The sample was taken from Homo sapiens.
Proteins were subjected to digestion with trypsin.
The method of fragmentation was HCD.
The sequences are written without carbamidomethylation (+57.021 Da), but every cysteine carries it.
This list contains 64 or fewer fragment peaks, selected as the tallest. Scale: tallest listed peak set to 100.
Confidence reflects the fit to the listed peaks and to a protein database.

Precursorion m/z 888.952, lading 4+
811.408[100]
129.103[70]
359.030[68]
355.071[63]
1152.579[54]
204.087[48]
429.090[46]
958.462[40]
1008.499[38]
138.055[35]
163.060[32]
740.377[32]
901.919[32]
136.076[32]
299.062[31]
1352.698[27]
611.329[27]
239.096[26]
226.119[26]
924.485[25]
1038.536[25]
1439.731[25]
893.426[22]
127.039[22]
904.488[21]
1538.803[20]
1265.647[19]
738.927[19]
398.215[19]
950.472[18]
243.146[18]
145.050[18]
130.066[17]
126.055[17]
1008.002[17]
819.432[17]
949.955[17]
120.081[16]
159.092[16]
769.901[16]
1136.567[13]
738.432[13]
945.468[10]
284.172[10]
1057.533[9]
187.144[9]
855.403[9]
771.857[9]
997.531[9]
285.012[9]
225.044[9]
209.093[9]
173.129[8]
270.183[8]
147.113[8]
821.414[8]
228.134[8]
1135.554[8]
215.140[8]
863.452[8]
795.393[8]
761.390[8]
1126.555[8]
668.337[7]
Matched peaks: {"147.11": "y1 +K", "284.17": "y2 +H", "398.22": "y3 +N", "611.33": "y5 +NV", "740.38": "y6 +E", "811.41": "y7 +A", "924.49": "y8 +I", "1038.54": "y9 +N", "1152.58": "y10 +N", "1352.70": "y12 +SI", "1439.73": "y13 +S", "1538.80": "y14 +V", "769.90": "y14^2", "819.43": "y15^2 +V", "904.49": "y17^2 +GL", "997.53": "y18^2 +W", "243.15": "b2 +KN", "901.92": "b15^2", "958.46": "b16^2 +L", "1008.00": "b17^2 +V", "1057.53": "b18^2 +V", "129.10": "y1-H2O", "1135.55": "y10-NH3", "668.34": "y12-NH3^2", "761.39": "y14-NH3^2", "226.12": "b2-NH3", "771.86": "b13-NH3^2", "949.96": "b16-NH3^2", "228.13": "IN internal", "270.18": "GLV internal", "120.08": "imm F", "159.09": "imm W", "1008.50": "b17^2 iso1"}
Interpretation: KNPMFKFETTM(ox)TSWGLVVSSINNIAENVNHK 65%; else KNPM(ox)FKFETTMTSWGLVVSSINNIAENVNHK 35%
The site of the modification is ambiguous.
Observed mass: 3551.779 Da